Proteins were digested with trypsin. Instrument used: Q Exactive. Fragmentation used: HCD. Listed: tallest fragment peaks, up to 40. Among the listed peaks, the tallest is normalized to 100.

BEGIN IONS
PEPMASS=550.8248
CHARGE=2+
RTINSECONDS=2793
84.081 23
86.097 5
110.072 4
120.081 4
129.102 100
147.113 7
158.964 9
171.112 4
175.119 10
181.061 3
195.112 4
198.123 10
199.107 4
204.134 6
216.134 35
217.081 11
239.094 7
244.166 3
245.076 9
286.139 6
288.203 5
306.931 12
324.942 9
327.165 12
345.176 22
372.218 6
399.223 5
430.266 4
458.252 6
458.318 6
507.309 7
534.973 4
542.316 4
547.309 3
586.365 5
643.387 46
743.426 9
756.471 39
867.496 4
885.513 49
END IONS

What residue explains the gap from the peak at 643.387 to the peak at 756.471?
Peak-to-peak difference 113.084; matches leucine or isoleucine (L/I), residue mass 113.084.

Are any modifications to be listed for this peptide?
Negative.

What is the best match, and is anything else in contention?
SKEIGQGIIR (confidence 99%)

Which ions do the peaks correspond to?
y1 (175.119); y2 (288.203); y5 (586.365); y6 (643.387); y7 (756.471); y8 (885.513); y9²⁺ (507.309); b2 (216.134); b3 (345.176); y8-H2O (867.496); b2-H2O (198.123); b2-NH3 (199.107); b3-H2O (327.165); parent-NH3²⁺ (542.316); internal-IG (171.112); K-NH3 immonium (84.081); L/I immonium (86.097)

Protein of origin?
Vicilin-like seed storage protein At3g22640 (PAP85, Q9LUJ7), residues 229 to 238 (other genes whose proteins hold it: 2).

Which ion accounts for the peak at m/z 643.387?
mz=643.387; ion=y6; description=the last 6 residues (GQGIIR), charge 1+

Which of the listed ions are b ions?
b2 and b3.